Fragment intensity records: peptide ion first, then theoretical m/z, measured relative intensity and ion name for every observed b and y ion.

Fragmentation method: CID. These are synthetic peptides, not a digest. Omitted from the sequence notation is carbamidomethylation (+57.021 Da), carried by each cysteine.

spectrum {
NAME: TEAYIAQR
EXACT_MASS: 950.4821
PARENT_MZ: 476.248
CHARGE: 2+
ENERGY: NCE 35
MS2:
175.119   3% y1
231.098   52% b2
302.135   23% b3
303.178   11% y2
361.203   3% y6^2+
374.215   35% y3
425.725   2% y7^2+
465.198   17% b4
487.299   32% y4
578.282   12% b5
649.319   4% b6
650.362   34% y5
721.399   100% y6
777.378   4% b7
}

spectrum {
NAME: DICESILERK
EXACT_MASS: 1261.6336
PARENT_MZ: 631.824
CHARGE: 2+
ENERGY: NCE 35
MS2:
229.118   5% b2
303.214   17% y2
329.716   2% y5^2+
373.232   15% y6^2+
389.149   10% b3
432.257   14% y3
437.753   2% y7^2+
518.192   100% b4
545.341   29% y4
558.771   5% b9^2+
574.311   52% y9^2+
605.224   8% b5
658.425   12% y5
718.308   3% b6
745.457   37% y6
831.392   3% b7
874.499   27% y7
960.434   3% b8
1034.530   21% y8
1116.535   15% b9
}

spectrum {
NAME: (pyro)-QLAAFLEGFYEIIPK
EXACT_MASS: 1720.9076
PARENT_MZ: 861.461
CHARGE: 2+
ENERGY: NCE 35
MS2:
244.166   11% y2
296.160   6% b3
357.250   49% y3
367.198   18% b4
470.334   6% y4
514.266   37% b5
599.376   16% y5
627.350   30% b6
678.366   10% y11^2+
713.884   2% y12^2+
749.403   6% y13^2+
756.393   27% b7
762.440   25% y6
805.945   3% y14^2+
813.414   8% b8
909.508   9% y7
960.483   19% b9
966.529   66% y8
1095.572   39% y9
1123.546   13% b10
1208.656   27% y10
1252.589   10% b11
1355.725   11% y11
1365.672   69% b12
1478.757   100% b13
1575.809   3% b14
}

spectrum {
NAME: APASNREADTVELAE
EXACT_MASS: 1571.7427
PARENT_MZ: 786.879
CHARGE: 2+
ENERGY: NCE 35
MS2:
332.182   3% y3
461.224   7% y4
507.236   3% b10^2+
556.770   2% b11^2+
560.293   3% y5
597.310   3% b6
621.291   51% b12^2+
661.340   4% y6
677.833   100% b13^2+
713.352   77% b14^2+
726.353   7% b7
751.360   5% y14^2+
797.390   7% b8
912.417   10% b9
976.447   1% y9
1013.465   6% b10
1112.533   28% b11
1241.576   22% b12
1333.623   2% y12
1354.660   6% b13
1404.660   2% y13
}

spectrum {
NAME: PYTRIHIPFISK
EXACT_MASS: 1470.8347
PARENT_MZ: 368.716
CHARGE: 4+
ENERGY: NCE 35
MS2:
147.113   2% y1
234.145   7% y2
247.652   1% y4^2+
256.810   2% b6^3+
261.123   1% b2
294.505   7% b7^3+
296.179   100% y5^2+
326.855   6% b8^3+
347.229   19% y3
352.721   6% y6^2+
370.898   2% y9^3+
375.878   3% b9^3+
384.711   72% b6^2+
404.580   4% y10^3+
441.253   65% b7^2+
458.935   4% y11^3+
489.780   8% b8^2+
494.297   9% y4
563.314   24% b9^2+
591.350   24% y5
619.856   1% b10^2+
768.415   7% b6
}

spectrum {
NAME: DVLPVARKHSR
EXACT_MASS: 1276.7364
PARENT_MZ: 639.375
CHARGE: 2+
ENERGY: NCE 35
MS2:
215.103   3% b2
262.151   2% y2
399.210   3% y3
475.786   10% y8^2+
524.308   13% b5
527.305   6% y4
532.328   6% y9^2+
552.320   3% b10^2+
581.862   100% y10^2+
595.345   2% b6
751.446   3% b7
879.541   3% b8
950.564   3% y8
1016.600   2% b9
1103.632   8% b10
}

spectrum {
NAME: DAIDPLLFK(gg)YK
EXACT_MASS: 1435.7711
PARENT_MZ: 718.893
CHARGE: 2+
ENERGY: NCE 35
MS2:
300.155   7% b3
310.176   5% y2
415.182   34% b4
512.235   48% b5
552.314   21% y3
564.308   2% b9^2+
569.319   23% y8^2+
625.319   10% b6
625.861   24% y9^2+
645.840   11% b10^2+
661.379   36% y10^2+
699.382   45% y4
738.403   17% b7
812.466   17% y5
885.472   10% b8
925.551   2% y6
1022.603   100% y7
1127.609   7% b9
1137.630   39% y8
1250.714   3% y9
1290.673   7% b10
}

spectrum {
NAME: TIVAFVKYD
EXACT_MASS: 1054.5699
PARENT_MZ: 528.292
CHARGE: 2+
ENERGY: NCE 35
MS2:
215.139   32% b2
297.108   18% y2
314.207   18% b3
380.242   2% b7^2+
385.245   17% b4
421.226   18% y7^2+
425.203   17% y3
461.773   7% b8^2+
477.768   2% y8^2+
631.381   17% b6
671.340   41% y5
742.377   45% y6
759.476   17% b7
841.445   100% y7
922.540   10% b8
}

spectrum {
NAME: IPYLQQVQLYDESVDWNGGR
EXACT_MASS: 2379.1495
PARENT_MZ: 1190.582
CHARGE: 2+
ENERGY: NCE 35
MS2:
374.207   7% b3
403.205   11% y4
589.284   44% y5
615.350   7% b5
704.311   41% y6
705.818   4% y12^2+
743.409   19% b6
803.379   19% y7
842.477   30% b7
890.411   30% y8
947.440   4% y16^2+
970.536   33% b8
1019.454   37% y9
1083.620   30% b9
1085.514   7% y18^2+
1134.481   96% y10
1246.683   22% b10
1297.544   100% y11
1361.710   30% b11
1410.628   56% y12
1490.753   11% b12
1538.687   74% y13
1637.755   41% y14
1676.853   11% b14
1765.814   22% y15
1791.880   22% b15
1893.873   11% y16
1977.959   4% b16
}